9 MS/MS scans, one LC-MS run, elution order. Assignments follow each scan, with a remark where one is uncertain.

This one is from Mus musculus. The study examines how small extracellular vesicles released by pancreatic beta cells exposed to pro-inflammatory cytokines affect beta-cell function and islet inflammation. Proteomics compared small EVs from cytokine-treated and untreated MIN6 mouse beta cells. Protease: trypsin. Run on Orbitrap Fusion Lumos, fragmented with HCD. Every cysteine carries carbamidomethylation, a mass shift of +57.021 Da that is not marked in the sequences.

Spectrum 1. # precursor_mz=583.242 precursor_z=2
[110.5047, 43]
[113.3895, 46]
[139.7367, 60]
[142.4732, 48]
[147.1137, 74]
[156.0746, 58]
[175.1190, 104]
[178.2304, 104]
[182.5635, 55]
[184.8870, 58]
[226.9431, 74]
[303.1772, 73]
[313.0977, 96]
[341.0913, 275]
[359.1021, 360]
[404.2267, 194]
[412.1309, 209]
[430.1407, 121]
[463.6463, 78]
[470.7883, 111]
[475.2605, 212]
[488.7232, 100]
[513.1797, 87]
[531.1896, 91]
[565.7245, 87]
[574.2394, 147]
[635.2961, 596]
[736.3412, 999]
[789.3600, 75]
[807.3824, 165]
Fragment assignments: {"175.1190": "y1", "303.1772": "y2", "404.2267": "y3", "475.2605": "y4", "635.2961": "y5", "736.3412": "y6", "807.3824": "y7", "359.1021": "b3", "430.1407": "b4", "531.1896": "b5", "789.3600": "y7-H2O", "341.0913": "b3-H2O", "412.1309": "b4-H2O", "513.1797": "b5-H2O", "574.2394": "prec-H2O++"}
Candidate peptides: {"CN[-17.0265]TATCATQR": 0.75, "something else": 0.25}

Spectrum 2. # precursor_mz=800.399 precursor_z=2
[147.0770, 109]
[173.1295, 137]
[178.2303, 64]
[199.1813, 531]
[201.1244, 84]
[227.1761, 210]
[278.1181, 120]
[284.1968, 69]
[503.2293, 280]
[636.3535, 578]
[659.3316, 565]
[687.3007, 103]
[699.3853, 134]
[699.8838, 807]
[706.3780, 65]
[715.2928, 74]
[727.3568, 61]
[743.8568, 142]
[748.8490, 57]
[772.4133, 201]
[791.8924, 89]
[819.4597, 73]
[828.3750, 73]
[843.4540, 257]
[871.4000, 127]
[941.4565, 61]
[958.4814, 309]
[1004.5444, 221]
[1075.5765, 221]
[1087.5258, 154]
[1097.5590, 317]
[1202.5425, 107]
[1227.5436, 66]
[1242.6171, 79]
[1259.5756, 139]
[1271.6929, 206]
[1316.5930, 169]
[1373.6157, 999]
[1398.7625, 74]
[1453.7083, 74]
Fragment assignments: {"147.0770": "y1", "278.1181": "y2", "503.2293": "y4", "659.3316": "y5", "772.4133": "y6", "843.4540": "y7", "958.4814": "y8", "1087.5258": "y9", "1202.5425": "y10", "1259.5756": "y11", "1316.5930": "y12", "1373.6157": "y13", "743.8568": "y14++", "227.1761": "b2", "284.1968": "b3", "828.3750": "b9", "941.4565": "b10", "1097.5590": "b11", "1453.7083": "b14", "727.3568": "b14++", "199.1813": "a2", "791.8924": "prec-NH3++"}
Candidate peptides: {"LLGGGDEDAIRPQMQ": 0.99}
Calculated mass: 1598.7723 Da; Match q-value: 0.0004

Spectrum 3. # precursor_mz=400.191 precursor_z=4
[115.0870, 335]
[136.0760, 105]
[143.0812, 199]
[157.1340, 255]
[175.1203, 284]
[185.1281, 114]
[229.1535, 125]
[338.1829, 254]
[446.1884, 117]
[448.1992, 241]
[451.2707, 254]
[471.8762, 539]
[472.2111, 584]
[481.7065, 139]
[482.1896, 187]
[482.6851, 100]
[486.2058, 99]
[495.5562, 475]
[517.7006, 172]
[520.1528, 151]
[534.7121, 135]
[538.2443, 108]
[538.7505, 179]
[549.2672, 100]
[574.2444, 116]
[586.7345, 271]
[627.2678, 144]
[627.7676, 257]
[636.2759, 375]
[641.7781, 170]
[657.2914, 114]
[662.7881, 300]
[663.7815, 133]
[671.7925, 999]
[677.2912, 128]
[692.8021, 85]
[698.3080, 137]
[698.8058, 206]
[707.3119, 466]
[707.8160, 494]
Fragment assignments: {"175.1203": "y1", "338.1829": "y2", "451.2707": "y3", "486.2058": "y7++", "586.7345": "y9++", "636.2759": "y10++", "671.7925": "y11++", "707.3119": "y12++", "185.1281": "b2", "534.7121": "y8-NH3++", "627.2678": "y10-H2O++", "627.7676": "y10-NH3++", "662.7881": "y11-H2O++", "698.3080": "y12-H2O++", "698.8058": "y12-NH3++", "157.1340": "a2", "115.0870": "int. AA-CO", "143.0812": "int. AA", "136.0760": "Imm-Y", "707.8160": "y12++ isotope"}
Candidate peptides: {"LAAAVSNFGYDLYR and a calcium ion in place of two protons (+37.947 Da), position not fixed by the fragments": 0.90}

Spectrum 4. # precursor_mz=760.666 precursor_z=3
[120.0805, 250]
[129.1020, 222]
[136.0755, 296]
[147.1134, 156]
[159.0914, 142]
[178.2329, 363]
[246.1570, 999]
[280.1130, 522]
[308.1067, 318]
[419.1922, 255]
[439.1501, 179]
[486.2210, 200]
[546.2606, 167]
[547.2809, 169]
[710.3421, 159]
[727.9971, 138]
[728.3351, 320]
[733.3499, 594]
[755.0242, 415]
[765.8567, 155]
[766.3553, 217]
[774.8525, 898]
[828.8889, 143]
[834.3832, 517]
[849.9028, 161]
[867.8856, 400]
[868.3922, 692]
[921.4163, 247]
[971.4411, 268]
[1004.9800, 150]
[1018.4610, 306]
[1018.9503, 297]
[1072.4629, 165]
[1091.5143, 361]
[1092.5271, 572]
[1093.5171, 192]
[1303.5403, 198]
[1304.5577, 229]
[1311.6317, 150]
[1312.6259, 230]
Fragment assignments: {"147.1134": "y1", "710.3421": "y6", "1091.5143": "y9", "546.2606": "y9++", "308.1067": "b2", "439.1501": "b3", "129.1020": "y1-H2O", "280.1130": "a2", "120.0805": "Imm-F", "136.0755": "Imm-Y", "159.0914": "Imm-W", "1092.5271": "y9 isotope"}
Candidate peptides: {"CFMANGTWGYPFHDGDYLK via the M+1 peak": 0.70, "CFMAN[+0.9840]GTWGYPFHDGDYLK": 0.15, "something else": 0.15}

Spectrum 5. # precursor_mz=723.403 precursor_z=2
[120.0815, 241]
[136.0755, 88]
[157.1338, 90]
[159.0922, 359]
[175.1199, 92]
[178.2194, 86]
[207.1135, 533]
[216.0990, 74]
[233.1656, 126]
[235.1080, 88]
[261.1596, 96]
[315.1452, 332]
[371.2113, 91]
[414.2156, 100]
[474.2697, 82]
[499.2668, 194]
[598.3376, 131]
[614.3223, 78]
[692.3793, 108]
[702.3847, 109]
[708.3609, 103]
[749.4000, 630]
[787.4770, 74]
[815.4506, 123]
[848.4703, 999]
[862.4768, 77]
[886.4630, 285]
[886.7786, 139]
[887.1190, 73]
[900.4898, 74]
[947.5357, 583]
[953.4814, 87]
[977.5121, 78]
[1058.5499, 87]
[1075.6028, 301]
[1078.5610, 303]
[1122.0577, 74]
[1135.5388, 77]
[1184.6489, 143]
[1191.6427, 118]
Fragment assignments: {"175.1199": "y1", "692.3793": "y6", "749.4000": "y7", "848.4703": "y8", "947.5357": "y9", "474.2697": "y9++", "1075.6028": "y10", "371.2113": "b3", "499.2668": "b4", "598.3376": "b5", "157.1338": "a2", "315.1452": "int. WQ", "414.2156": "int. WQV", "159.0922": "Imm-W"}
Candidate peptides: {"ALWQVVGSSVIMR": 0.99}
Calculated mass: 1444.7861 Da; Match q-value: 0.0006

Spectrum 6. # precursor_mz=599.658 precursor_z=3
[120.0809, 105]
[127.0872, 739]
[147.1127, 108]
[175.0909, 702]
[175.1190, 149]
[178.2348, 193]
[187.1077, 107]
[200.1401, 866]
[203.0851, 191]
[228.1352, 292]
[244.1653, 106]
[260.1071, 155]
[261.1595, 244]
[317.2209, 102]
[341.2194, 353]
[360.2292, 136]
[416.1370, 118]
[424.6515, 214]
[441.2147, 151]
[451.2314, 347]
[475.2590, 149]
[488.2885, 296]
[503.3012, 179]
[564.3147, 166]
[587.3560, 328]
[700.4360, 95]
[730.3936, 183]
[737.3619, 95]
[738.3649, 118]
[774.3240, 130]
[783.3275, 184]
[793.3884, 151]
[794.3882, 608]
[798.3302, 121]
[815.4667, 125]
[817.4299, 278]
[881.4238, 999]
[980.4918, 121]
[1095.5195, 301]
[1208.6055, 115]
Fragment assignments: {"147.1127": "y1", "317.2209": "y3", "503.3012": "y4", "737.3619": "y6", "794.3882": "y7", "881.4238": "y8", "441.2147": "y8++", "980.4918": "y9", "1095.5195": "y10", "1208.6055": "y11", "228.1352": "b2", "341.2194": "b3", "488.2885": "b4", "587.3560": "b5", "700.4360": "b6", "815.4667": "b7", "730.3936": "y7-CH4SO", "200.1401": "a2", "187.1077": "int. VS", "261.1595": "int. LF", "360.2292": "int. LFV", "475.2590": "int. FVID", "120.0809": "Imm-F", "738.3649": "y6 isotope"}
Candidate peptides: {"NILFVIDVSGSM[+15.9949]WGIK via the M+2 peak": 0.99}
Calculated mass: 1793.9386 Da; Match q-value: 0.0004

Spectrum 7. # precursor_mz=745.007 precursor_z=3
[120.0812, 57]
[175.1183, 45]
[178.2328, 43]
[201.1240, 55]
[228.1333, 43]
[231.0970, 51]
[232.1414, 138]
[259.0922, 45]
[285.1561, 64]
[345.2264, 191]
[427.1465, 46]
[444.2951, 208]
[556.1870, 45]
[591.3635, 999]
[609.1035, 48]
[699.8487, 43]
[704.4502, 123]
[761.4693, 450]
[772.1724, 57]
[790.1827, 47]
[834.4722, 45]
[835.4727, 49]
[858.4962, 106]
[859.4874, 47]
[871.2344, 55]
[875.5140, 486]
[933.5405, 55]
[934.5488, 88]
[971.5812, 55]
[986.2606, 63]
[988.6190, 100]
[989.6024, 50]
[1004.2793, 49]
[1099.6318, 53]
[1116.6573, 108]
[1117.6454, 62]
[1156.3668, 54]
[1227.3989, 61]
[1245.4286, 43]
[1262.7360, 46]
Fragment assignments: {"175.1183": "y1", "232.1414": "y2", "345.2264": "y3", "444.2951": "y4", "591.3635": "y5", "704.4502": "y6", "761.4693": "y7", "875.5140": "y8", "1116.6573": "y11", "259.0922": "b2", "790.1827": "b6", "1004.2793": "b8", "1245.4286": "b11", "858.4962": "y8-NH3", "971.5812": "y9-NH3", "1099.6318": "y11-NH3", "609.1035": "b5-H2O", "772.1724": "b6-H2O", "871.2344": "b7-H2O", "986.2606": "b8-H2O", "1156.3668": "b10-H2O", "1227.3989": "b11-H2O", "231.0970": "a2", "228.1333": "int. LN", "285.1561": "int. LNG", "120.0812": "Imm-F"}
Candidate peptides: {"EEADEYVDIGALNGIFVLGR and an iron(III) ion in place of three protons (+52.911 Da), position not fixed by the fragments": 0.90}

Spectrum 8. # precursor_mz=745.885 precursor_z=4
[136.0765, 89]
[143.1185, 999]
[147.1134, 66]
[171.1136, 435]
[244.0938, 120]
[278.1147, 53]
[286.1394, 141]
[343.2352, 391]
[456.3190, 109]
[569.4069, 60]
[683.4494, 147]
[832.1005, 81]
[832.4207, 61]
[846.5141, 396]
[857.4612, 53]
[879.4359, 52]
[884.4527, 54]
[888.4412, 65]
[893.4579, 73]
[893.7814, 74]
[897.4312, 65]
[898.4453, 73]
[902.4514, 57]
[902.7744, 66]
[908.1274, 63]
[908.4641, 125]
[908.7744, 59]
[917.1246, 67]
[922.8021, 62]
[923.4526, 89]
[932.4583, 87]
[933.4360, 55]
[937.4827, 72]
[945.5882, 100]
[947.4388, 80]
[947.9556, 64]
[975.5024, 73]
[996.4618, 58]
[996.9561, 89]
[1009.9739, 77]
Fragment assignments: {"147.1134": "y1", "343.2352": "y3", "456.3190": "y4", "569.4069": "y5", "683.4494": "y6", "846.5141": "y7", "945.5882": "y8", "937.4827": "y25+++", "171.1136": "b2", "286.1394": "b3", "1009.9739": "b19-NH3++", "143.1185": "a2", "244.0938": "int. DQ", "278.1147": "int. YN", "136.0765": "Imm-Y"}
Candidate peptides: {"AVDQSVLLMRPEAELSAATVYNLLPVK, carrying an iron(III) ion in place of three protons (+52.911 Da) at an undetermined site": 0.40, "something else": 0.60}

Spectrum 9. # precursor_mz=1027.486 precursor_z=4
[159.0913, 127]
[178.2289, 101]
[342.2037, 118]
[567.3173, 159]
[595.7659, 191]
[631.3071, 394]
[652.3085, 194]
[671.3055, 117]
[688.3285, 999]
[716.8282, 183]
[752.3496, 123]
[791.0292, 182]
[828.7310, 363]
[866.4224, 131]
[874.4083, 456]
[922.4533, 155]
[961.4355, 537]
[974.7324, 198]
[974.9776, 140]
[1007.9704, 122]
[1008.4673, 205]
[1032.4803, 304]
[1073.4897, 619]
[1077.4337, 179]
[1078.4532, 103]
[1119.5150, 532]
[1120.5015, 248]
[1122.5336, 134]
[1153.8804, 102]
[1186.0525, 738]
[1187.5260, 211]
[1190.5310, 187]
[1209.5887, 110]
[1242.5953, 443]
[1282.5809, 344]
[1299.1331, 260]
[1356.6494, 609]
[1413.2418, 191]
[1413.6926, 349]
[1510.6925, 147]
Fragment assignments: {"631.3071": "y6", "688.3285": "y7", "874.4083": "y8", "961.4355": "y9", "1032.4803": "y10", "1119.5150": "y11", "1282.5809": "y12", "1510.6925": "y14", "1077.4337": "b9", "1190.5310": "b10", "1007.9704": "b18++", "1073.4897": "b19++", "1186.0525": "b21++", "1242.5953": "b22++", "1299.1331": "b23++", "1356.6494": "b24++", "671.3055": "y7-NH3", "342.2037": "int. DII", "567.3173": "int. PQLID", "159.0913": "Imm-W", "1008.4673": "b18++ isotope"}
Candidate peptides: {"MLD[-18.0106]QPFM[+15.9949]TDIIEASSISHMPQLIDIYSASWGPTDNGK": 0.10, "M[+15.9949]LD[-18.0106]QPFMTDIIEASSISHMPQLIDIYSASWGPTDNGK": 0.10, "M[+15.9949]LDQPFMT[-18.0106]DIIEASSISHMPQLIDIYSASWGPTDNGK": 0.10, "M[+15.9949]LDQPFMTD[-18.0106]IIEASSISHMPQLIDIYSASWGPTDNGK": 0.10, "something else": 0.60}